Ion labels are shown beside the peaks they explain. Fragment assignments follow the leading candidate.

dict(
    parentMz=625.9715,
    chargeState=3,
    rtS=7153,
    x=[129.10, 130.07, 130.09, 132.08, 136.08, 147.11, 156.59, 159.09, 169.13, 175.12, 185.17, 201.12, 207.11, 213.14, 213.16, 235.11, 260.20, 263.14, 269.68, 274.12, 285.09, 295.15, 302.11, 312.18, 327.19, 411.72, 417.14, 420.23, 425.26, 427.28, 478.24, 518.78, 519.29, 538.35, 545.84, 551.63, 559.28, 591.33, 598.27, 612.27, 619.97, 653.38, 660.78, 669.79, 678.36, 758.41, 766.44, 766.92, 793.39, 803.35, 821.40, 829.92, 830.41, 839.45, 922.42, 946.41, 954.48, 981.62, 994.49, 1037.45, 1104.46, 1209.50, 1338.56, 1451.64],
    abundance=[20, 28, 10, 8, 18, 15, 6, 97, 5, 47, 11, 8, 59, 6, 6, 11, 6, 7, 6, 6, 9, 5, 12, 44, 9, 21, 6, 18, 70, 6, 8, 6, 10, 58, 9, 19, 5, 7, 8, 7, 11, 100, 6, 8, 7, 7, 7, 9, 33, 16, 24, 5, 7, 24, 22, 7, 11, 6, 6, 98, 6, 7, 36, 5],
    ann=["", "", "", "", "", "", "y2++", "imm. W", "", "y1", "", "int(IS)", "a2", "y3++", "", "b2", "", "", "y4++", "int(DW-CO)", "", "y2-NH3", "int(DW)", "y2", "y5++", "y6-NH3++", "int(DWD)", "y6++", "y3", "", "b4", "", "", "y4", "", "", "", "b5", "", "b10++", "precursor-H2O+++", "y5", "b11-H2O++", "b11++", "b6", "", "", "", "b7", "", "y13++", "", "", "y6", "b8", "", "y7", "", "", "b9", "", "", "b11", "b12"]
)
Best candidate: SFSRISDEDWDIIHR (prob. 0.99)
Modified residues: none
Molecular formula: C82H122N24O27
Theoretical neutral mass: 1874.8911 Da
Error: +0.8 ppm
Source protein: Peroxisomal multifunctional enzyme type 2 (Hsd17b4, P51660)
Order taken from the database: S1-F2, S3-R4

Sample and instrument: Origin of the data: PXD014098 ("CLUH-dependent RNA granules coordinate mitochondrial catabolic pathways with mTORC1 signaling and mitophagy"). The sample was sourced from Mus musculus. Digestion of the proteins employed trypsin. Instrument used: Q Exactive. Fragmentation used: HCD.